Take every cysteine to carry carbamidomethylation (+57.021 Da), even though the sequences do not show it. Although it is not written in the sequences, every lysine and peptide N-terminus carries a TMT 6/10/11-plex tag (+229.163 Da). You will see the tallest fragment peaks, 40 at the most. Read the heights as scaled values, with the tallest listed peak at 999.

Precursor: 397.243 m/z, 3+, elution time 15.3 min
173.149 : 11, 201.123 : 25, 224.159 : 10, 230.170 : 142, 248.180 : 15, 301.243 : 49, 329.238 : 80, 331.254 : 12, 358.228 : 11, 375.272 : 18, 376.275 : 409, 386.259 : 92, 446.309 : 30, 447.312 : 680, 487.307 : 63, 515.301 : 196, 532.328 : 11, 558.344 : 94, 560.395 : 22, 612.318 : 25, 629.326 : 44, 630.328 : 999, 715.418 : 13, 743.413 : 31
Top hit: VGEDIAK [secure]
Molecular formula: C47[13C]8H94N10[15N]2O16
Backbone bonds with an ion: 6 of 6
Taxon: Chaetomium thermophilum
Neutral mass: 1188.707 Da
Order not fixed by the main ion series: none
Ion assignments: b4 at 630.328, y2 at 447.312, y1 at 376.275, b3 at 515.301, whole tag at 230.170, b2 at 386.259, b1 at 329.238, a3 at 487.307, a1 at 301.243, b5 at 743.413, b4-H2O at 612.318, y3 at 560.395, a5 at 715.418, y2(2+) at 224.159

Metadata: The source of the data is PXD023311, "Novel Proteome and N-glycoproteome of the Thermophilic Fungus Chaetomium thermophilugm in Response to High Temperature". The biological material was derived from Thermochaetoides thermophila. Conditions of this sample: strain: CGMCC 3.17990; material: mycelium; medium: CCM medium; time: 3 days growth; temperature: 30, 50 and 55 °C mixed in one TMT set; fraction: 10. Protease for the digest: trypsin. For these measurements the instrument was Q Exactive Plus and fragmentation was done by HCD.